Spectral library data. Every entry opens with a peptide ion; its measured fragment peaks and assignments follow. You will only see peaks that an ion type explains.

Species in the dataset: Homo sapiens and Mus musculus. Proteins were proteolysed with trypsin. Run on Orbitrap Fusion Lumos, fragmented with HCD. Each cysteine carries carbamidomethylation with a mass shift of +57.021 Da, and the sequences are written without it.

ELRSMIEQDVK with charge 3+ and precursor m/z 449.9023
147.113 18 y1
215.139 6 a2
244.093 6 int(QD)
246.182 38 y2
355.125 20 int(EQD-H2O)
361.209 13 y3
373.136 9 int(EQD)
381.225 5 b3-H2O
468.257 54 b4-H2O
471.257 9 y4-H2O
472.241 15 y4-NH3
486.268 7 b4
489.267 21 y4
553.288 6 y9++
589.313 12 a5
599.298 100 b5-H2O
617.308 40 b5
618.310 79 y5
702.398 6 a6
712.382 23 b6-H2O
730.393 12 b6
731.394 23 y6
841.423 5 b7-H2O
Confidence: confident

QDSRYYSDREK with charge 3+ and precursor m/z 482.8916
147.113 12 y1
258.145 8 y2-H2O
317.661 8 y5++
432.254 10 y3
470.200 58 b4-NH3
476.889 47 p-H2O+++
477.219 100 p-NH3+++
547.285 23 y4
602.292 27 y9++
616.303 13 y5-H2O
617.291 11 y5-NH3
633.263 74 b5-NH3
634.316 85 y5
642.268 23 b10-NH3++
650.778 10 b10++
659.803 18 y10++
660.307 19 y10++ 13C
Confidence: confident

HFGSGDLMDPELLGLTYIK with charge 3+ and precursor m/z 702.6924
147.113 18 y1
187.144 49 int(LT-CO)
215.139 36 int(LT)
227.103 35 int(PE)
285.134 13 b2
340.187 18 int(PEL)
524.308 16 y4
573.843 38 y10++
601.238 38 b6
686.327 13 a7
694.414 94 y6
714.321 71 b7
807.498 54 y7
845.361 31 b8
920.582 34 y8
960.388 100 b9
1049.624 16 y9
1146.676 47 y10
1186.482 49 b11
1299.565 15 b12
Confidence: confident

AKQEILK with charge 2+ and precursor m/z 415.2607
147.113 47 y1
183.113 10 b2-NH3
200.139 30 b2
258.109 8 int(QE)
260.197 27 y2
328.198 6 b3
353.181 6 int(QEI-H2O)
371.193 26 int(QEI)
373.281 13 y3
379.742 23 y6++
457.241 7 b4
484.278 6 int(QEIL)
484.314 7 y4-H2O
502.325 16 y4
570.325 14 b5
612.371 25 y5-H2O
613.356 37 y5-NH3
630.382 100 y5
683.409 6 b6
758.480 11 y6
Confidence: confident

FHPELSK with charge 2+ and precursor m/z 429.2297
147.113 10 y1
199.108 4 int(PE-CO)
216.135 3 y2-H2O
227.103 20 int(PE)
234.145 11 y2
257.140 29 a2
285.135 81 b2
329.219 2 y3-H2O
340.187 17 int(PEL)
346.690 3 y6-H2O++
347.229 20 y3
355.696 19 y6++
427.219 9 int(PELS)
458.262 2 y4-H2O
476.272 6 y4
511.230 2 b4
555.314 7 y5-H2O
573.324 100 y5
710.384 2 y6
Confidence: confident

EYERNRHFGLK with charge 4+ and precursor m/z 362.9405
147.113 53 y1
232.647 12 y4++
260.197 15 y2
317.219 59 y3
343.203 12 y8+++
358.439 53 p-H2O++++
358.689 30 p-H2O++++ 13C
386.217 20 y9+++
415.700 78 b6-H2O++
440.571 19 y10+++
464.288 21 y4
484.229 100 b7-H2O++
557.764 13 b8-H2O++
586.275 85 b9-H2O++
830.391 35 b6-H2O
Confidence: confident